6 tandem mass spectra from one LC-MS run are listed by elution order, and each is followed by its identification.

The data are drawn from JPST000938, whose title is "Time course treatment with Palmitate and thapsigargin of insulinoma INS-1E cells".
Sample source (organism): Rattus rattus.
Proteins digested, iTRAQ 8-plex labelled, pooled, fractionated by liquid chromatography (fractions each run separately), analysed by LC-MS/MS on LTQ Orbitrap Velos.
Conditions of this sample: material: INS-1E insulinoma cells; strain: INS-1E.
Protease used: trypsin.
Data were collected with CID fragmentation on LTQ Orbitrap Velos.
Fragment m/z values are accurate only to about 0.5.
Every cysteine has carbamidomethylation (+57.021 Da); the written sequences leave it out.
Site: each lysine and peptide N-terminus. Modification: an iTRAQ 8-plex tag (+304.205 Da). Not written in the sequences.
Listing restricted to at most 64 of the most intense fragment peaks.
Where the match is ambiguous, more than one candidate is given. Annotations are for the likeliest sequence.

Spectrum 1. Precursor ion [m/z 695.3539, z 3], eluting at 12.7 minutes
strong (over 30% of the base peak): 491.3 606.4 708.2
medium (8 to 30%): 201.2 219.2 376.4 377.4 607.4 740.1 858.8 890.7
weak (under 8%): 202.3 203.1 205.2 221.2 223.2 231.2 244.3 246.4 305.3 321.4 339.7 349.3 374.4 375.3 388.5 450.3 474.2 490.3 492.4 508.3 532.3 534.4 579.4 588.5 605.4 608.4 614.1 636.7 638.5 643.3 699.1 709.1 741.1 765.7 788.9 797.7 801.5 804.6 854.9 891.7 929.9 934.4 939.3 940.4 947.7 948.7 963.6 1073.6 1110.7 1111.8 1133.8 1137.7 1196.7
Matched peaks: 890.7 is y5; 947.7 is y6 +G; 1133.8 is y8 +GE; 740.1 is y11++ +PTM[+15.9949]; 797.7 is y12++ +D; 854.9 is y13++ +D; 376.4 is b1 +A; 491.3 is b2 +D; 606.4 is b3 +D; 804.6 is b5 +PT; 1137.7 is b8 +M[+15.9949]GE; 492.4 is b2 isotope; 607.4 is b3 isotope; 891.7 is y5 isotope; 948.7 is y6 isotope
Peptide candidates:
1. ADDPTM[+15.9949]GEGPDKAR	confident, 99%
Modifications: oxidation on M6
Source protein: Syntaxin-binding protein 1 (Stxbp1, P61765)
Neutral mass: 2083.040 Da

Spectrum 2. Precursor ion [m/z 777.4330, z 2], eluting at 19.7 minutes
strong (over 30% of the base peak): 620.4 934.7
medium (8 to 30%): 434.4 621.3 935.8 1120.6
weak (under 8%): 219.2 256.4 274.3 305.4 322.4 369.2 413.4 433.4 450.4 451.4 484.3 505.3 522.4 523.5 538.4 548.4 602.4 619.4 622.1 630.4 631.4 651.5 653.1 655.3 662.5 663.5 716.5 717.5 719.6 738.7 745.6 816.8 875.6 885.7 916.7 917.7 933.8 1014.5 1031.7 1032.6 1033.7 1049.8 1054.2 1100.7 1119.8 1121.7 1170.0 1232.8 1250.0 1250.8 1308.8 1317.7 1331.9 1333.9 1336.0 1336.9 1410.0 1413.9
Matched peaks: 451.4 is y1 +K; 522.4 is y2 +A; 651.5 is y3 +E; 738.7 is y4 +S; 934.7 is y6 +PV; 1049.8 is y7 +D; 1120.6 is y8 +A; 434.4 is b1 +E; 505.3 is b2 +A; 620.4 is b3 +D; 816.8 is b5 +PV; 433.4 is y1-H2O; 916.7 is y6-H2O; 1031.7 is y7-H2O; 602.4 is b3-H2O; 885.7 is b6-H2O; 1014.5 is b7-H2O; 523.5 is y2 isotope; 621.3 is b3 isotope; 935.8 is y6 isotope; 1121.7 is y8 isotope
Peptide candidates:
1. EADPVSEAK	confident, 99%
Modifications: only the fixed ones
Source protein: Formin-binding protein 4 (Fnbp4, A6HN70)
Neutral mass: 1552.851 Da

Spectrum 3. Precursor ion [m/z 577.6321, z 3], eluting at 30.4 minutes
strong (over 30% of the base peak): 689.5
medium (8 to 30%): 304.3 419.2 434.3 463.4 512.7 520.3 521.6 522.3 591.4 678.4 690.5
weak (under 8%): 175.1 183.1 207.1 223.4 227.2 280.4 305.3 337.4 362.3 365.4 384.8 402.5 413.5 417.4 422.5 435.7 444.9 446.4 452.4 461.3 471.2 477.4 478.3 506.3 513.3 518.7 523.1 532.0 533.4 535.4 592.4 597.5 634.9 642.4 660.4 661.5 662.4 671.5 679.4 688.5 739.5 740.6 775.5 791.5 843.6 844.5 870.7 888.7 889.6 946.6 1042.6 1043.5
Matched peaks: 175.1 is y1 +R; 304.3 is y2 +E; 419.2 is y3 +D; 520.3 is y4 +T; 591.4 is y5 +A; 678.4 is y6 +S; 791.5 is y7 +L; 888.7 is y8 +P; 444.9 is y8++; 1042.6 is y10 +PG; 521.6 is y10++; 634.9 is y12++ +PE; 362.3 is b1 +G; 463.4 is b2 +T; 689.5 is b4 +PE; 843.6 is b6 +PG; 660.4 is y6-H2O; 671.5 is b4-H2O; 592.4 is y5 isotope; 679.4 is y6 isotope; 690.5 is b4 isotope; 844.5 is b6 isotope; 1043.5 is y10 isotope
Peptide candidates:
1. GTPEPGPLSATDER	confident, 99%
Modifications: only the fixed ones
Source protein: Aspartyl aminopeptidase (Dnpep, A6JW17)
Neutral mass: 1729.874 Da

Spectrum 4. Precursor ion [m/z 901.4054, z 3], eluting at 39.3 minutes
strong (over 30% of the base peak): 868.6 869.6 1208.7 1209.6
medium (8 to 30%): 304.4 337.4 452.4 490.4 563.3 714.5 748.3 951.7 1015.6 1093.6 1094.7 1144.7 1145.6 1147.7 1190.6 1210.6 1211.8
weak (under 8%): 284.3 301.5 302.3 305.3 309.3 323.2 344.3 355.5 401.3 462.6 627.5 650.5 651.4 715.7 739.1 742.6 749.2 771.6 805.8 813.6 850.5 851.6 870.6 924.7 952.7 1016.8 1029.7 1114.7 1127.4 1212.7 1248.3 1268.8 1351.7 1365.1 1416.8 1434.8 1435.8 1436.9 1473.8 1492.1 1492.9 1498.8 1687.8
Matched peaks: 304.4 is y2 +ER; 490.4 is y4 +SV; 627.5 is y5 +H; 771.6 is y7 +GS; 868.6 is y8 +P; 1015.6 is y9 +M[+15.9949]; 1114.7 is y10 +V; 1268.8 is y12 +GP; 748.3 is y14++ +PE; 452.4 is b1 +M[+15.9949]; 1093.6 is b6; 1208.7 is b7 +D; 1434.8 is b9 +PE; 1687.8 is b12 +GPV; 850.5 is y8-H2O; 851.6 is y8-NH3; 739.1 is y14-H2O++; 1190.6 is b7-H2O; 1473.8 is b10-H2O; 1029.7 is b16-H2O++; 714.5 is y6 or b3; 869.6 is y8 isotope; 1016.8 is y9 isotope; 1094.7 is b6 isotope; 1209.6 is b7 isotope; 1435.8 is b9 isotope
Peptide candidates:
1. M[+15.9949]FDYTDDPEGPVM[+15.9949]PGSHSVER	confident, 99%
Modifications: oxidation on M1 and oxidation on M13
Source protein: Nuclear cap-binding protein subunit 1 (Ncbp1, Q56A27)
Neutral mass: 2701.194 Da

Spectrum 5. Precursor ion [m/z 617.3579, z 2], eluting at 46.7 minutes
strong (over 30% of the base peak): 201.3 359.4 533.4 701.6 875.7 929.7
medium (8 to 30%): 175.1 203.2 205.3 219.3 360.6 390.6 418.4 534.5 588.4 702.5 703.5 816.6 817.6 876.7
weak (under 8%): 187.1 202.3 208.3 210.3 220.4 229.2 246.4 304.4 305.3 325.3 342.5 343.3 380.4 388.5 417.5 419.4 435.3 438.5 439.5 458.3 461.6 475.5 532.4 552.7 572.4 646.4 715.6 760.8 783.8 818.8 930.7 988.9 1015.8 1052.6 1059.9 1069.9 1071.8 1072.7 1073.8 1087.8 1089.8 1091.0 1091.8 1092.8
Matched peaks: 175.1 is y1 +R; 246.4 is y2 +A; 359.4 is y3 +L; 588.4 is y5 +ND; 701.6 is y6 +L; 816.6 is y7 +D; 418.4 is b1 +L; 533.4 is b2 +D; 646.4 is b3 +L; 760.8 is b4 +N; 875.7 is b5 +D; 1059.9 is b7 +LA; 390.6 is a1; 360.6 is y3 isotope; 419.4 is b1 isotope; 534.5 is b2 isotope; 702.5 is y6 isotope; 876.7 is b5 isotope
Peptide candidates:
1. LDLNDLAR	confident, 99%
Modifications: only the fixed ones
Source protein: Secretagogin (Scgn, Q6R556)
Neutral mass: 1232.701 Da

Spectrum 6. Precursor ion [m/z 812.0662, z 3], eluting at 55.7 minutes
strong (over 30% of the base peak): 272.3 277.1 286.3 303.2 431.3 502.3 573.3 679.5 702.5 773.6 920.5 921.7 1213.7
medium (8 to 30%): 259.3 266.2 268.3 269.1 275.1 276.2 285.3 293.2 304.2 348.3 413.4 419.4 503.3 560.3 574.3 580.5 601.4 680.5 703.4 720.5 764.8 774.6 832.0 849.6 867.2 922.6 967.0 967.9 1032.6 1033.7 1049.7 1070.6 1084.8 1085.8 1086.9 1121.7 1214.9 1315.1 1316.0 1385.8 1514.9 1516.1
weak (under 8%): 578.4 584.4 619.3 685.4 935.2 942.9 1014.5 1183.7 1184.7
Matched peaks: 303.2 is y2 +QR; 431.3 is y3 +Q; 502.3 is y4 +A; 573.3 is y5 +A; 702.5 is y6 +E; 773.6 is y7 +A; 920.5 is y8 +M[+15.9949]; 1049.7 is y9 +E; 580.5 is b3 +GFA; 679.5 is b4 +V; 921.7 is b6 +LE; 1084.8 is b7 +Y; 1213.7 is b8 +E; 1385.8 is b10 +TA; 1514.9 is b11 +E; 867.2 is b13++ +M[+15.9949]A; 967.0 is b15++ +EA; 285.3 is y2-H2O; 286.3 is y2-NH3; 685.4 is y6-NH3; 1032.6 is y9-NH3; 1121.7 is b18-H2O++; 503.3 is y4 isotope; 574.3 is y5 isotope; 680.5 is b4 isotope; 703.4 is y6 isotope; 922.6 is b6 isotope; 1214.9 is b8 isotope
Peptide candidates:
1. GFAVLEYETAEM[+15.9949]AEAAQQR	confident, 99%
Modifications: oxidation on M12
Neutral mass: 2433.177 Da